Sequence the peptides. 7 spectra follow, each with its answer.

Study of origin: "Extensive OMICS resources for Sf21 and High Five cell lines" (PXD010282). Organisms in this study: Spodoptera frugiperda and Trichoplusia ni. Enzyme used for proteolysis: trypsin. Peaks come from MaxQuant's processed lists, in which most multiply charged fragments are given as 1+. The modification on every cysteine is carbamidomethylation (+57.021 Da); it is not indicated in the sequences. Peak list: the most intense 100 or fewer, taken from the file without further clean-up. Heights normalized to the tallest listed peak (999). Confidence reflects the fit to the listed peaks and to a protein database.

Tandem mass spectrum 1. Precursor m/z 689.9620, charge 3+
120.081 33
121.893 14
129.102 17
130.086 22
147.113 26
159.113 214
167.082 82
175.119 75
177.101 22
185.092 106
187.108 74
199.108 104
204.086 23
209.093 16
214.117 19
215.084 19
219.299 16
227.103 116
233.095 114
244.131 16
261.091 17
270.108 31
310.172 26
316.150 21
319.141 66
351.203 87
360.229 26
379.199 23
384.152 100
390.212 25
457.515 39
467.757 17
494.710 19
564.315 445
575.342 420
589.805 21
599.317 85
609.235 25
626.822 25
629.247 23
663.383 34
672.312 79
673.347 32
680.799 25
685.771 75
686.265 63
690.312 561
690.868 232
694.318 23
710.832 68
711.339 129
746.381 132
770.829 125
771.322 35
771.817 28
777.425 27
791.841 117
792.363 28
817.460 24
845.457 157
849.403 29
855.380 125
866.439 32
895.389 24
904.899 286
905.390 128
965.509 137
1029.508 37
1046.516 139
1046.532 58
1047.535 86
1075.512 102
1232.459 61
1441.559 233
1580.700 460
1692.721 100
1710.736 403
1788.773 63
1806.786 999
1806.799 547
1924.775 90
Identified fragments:
mz,ion
175.119,y1
575.342,y4
467.757,y7++
710.832,y11++
1580.700,y12
855.380,y13++
1806.786,y14
261.091,b2
673.347,y5-NH3
1046.516,y8-NH3
1692.721,y13-NH3
1788.773,y14-H2O
895.389,y14-NH3++
233.095,a2
120.081,imm. F
711.339,y11++ iso1
Proposed peptides:
1. EMPECNENEMLDFPRR picked at isotope +1 (high, 85%)
Protein's organism: Trichoplusia ni

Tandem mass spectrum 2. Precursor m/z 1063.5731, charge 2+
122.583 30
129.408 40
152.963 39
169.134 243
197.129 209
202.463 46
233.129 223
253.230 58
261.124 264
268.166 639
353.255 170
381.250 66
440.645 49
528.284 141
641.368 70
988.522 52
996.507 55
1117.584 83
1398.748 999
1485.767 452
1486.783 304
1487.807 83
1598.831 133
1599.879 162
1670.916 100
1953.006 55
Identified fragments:
mz,ion
988.522,y8
1117.584,y9
1398.748,y12
1485.767,y13
261.124,b2
528.284,b5
641.368,b6
233.129,a2
169.134,PV-CO internal
197.129,PV internal
268.166,PVA internal
381.250,PVAI internal
Proposed peptides:
1. PYPVAISPALEQQLEETLK (high, 90%)

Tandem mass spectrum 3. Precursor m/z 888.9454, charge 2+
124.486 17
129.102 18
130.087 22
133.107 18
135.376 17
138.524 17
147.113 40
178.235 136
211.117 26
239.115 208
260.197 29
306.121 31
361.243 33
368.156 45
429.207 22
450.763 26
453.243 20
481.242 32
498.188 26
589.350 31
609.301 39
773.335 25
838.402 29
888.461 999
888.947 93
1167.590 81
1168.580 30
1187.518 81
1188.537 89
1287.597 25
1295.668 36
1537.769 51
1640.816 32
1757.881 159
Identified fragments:
mz,ion
147.113,y1
260.197,y2
361.243,y3
589.350,y5
1167.590,y10
1295.668,y11
1537.769,y13
239.115,b2
368.156,b3
481.242,b4
609.301,b5
838.402,b7
1187.518,b10
129.102,y1-H2O
130.087,y1-NH3
211.117,a2
453.243,a4
Proposed peptides:
1. HTELQTQFSDVETLK picked at isotope +1 (very high, 99%)
Protein's organism: Trichoplusia ni

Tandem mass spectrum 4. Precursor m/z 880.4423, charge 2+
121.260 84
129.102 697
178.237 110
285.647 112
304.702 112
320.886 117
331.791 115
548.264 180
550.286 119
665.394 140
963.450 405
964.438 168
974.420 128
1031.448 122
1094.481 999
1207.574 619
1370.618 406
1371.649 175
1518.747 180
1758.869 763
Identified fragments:
mz,ion
548.264,y5
963.450,y9
1094.481,y10
1207.574,y11
1370.618,y12
665.394,b5
129.102,y1-H2O
1758.869,p
Proposed peptides:
1. KLFYLMSNVDDNATK picked at isotope +1 (high, 90%)

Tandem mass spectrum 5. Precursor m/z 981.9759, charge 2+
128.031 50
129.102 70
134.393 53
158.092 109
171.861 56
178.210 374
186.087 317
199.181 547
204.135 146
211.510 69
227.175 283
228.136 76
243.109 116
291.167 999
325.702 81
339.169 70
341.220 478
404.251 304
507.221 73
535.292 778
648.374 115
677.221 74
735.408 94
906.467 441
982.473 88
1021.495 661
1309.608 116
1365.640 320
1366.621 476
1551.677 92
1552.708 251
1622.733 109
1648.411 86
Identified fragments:
mz,ion
204.135,y2
291.167,y3
404.251,y4
535.292,y5
648.374,y6
735.408,y7
906.467,y9
1021.495,y10
1365.640,y14
1622.733,y17
227.175,b2
341.220,b3
129.102,y1-H2O
199.181,a2
158.092,NA-CO internal
186.087,NA internal
228.136,IN internal
243.109,NAG internal
Proposed peptides:
1. LINAGEGGTEN[+0.9840]GNSIMISGK (very high, 98%)
Protein's organism: Trichoplusia ni

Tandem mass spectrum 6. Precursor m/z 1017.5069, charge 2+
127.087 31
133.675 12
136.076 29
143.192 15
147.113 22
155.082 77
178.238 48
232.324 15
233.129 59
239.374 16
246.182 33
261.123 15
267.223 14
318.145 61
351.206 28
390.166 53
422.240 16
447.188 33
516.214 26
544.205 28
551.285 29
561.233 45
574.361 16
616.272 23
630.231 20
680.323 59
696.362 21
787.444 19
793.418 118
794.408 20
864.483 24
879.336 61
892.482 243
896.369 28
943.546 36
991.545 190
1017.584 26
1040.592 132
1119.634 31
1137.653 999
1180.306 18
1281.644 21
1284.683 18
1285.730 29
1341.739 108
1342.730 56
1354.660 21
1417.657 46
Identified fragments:
mz,ion
147.113,y1
246.182,y2
943.546,y9
1040.592,y10
1137.653,y11
1341.739,y13
155.082,b2
318.145,b3
447.188,b4
561.233,b5
896.369,b8
1119.634,y11-H2O
544.205,b5-NH3
879.336,b8-NH3
127.087,a2
233.129,PY-CO internal
261.123,PY internal
351.206,PPGV internal
390.166,PYE internal
422.240,PPGVA internal
551.285,PPGVAE internal
136.076,imm. Y
Proposed peptides:
1. GPYENMGFPPGVAEELVVK picked at isotope +1 (very high, 99%)
Protein's organism: Trichoplusia ni

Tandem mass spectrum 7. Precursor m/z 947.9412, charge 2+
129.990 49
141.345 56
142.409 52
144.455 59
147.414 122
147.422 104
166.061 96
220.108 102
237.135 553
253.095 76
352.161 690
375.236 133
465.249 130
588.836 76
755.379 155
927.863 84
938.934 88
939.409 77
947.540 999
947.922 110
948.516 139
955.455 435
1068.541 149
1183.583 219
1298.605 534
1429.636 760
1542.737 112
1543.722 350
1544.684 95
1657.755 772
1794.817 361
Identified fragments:
mz,ion
375.236,y3
755.379,y6
955.455,y8
1068.541,y9
1183.583,y10
1298.605,y11
1429.636,y12
1542.737,y13
1657.755,y14
1794.817,y15
237.135,b2
352.161,b3
465.249,b4
939.409,b8
938.934,p-NH3++
253.095,HD internal
Proposed peptides:
1. VHDIMDDIAEQHDISR picked at isotope +1 (very high, 99%)